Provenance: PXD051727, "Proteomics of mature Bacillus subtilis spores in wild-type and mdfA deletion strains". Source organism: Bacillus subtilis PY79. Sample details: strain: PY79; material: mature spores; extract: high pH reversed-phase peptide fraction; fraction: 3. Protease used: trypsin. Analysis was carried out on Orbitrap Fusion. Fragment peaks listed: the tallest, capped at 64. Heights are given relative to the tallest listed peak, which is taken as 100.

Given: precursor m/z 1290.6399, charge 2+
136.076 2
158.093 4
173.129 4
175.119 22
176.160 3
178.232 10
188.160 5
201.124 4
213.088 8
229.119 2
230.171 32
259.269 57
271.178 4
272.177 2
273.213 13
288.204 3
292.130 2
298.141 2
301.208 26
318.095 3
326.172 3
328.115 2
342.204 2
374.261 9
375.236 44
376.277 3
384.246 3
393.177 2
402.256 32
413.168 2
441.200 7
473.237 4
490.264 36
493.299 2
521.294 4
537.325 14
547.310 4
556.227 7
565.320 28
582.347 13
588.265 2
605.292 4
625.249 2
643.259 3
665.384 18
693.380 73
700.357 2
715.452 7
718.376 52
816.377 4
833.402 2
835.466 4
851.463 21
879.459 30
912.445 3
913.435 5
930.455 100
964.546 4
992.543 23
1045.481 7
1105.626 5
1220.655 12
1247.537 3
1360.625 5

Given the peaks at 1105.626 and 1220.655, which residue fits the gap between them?
The step is 115.029; aspartate (D) has residue mass 115.027 and matches it.

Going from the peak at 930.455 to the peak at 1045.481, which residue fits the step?
The spacing of 115.026 matches aspartate (D), whose residue mass is 115.027.

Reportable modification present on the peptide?
Yes, it is modified: a TMT 6/10/11-plex tag on the N-terminus and deamidation on N16.

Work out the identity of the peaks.
930.455 = y_8+ | 693.380 = b_4+ | 718.376 = y_6+ | 375.236 = y_3+ | 490.264 = y_4+ | 402.256 = b_2+ | 230.171 = cleaved tag | 879.459 = b_5+ | 565.320 = b_3+ | 301.208 = b_1+ | 992.543 = b_6+ | 175.119 = y_1+ | 851.463 = a_5+ | 665.384 = a_4+ | 537.325 = a_3+ | 273.213 = a_1+ | 1220.655 = b_8+ | 374.261 = a_2+ | 213.088 = internal DP | 1045.481 = y_9+ | 441.200 = internal DPDL | 556.227 = internal PDLN[Deamidated]D | 913.435 = y_8-NH3+ | 1105.626 = b_7+ | 1360.625 = y_12+ | 158.093 = y_1-NH3+ | 605.292 = y_5+ | 201.124 = internal IS | 547.310 = b_3-H2O+ | 816.377 = y_7-NH3+ | 271.178 = y_2-NH3+ | 964.546 = a_6+ | 473.237 = y_4-NH3+ | 173.129 = internal IS-CO | 288.204 = y_2+ | 912.445 = y_8-H2O+ | 1247.537 = y_11+ | 643.259 = internal PDLN[Deamidated]DS | 326.172 = internal PDL | 318.095 = internal SDD | 384.246 = b_2-H2O+ | 328.115 = internal DDP | 136.076 = imm Y | 229.119 = internal ID | 588.265 = y_5-NH3+ | 393.177 = internal TYQ | 292.130 = internal YQ | 342.204 = internal LID | 833.402 = y_7+

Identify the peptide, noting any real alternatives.
[TMT6plex]-ATYQWLIDISDDPDLN[Deamidated]DSLR, firm, 99%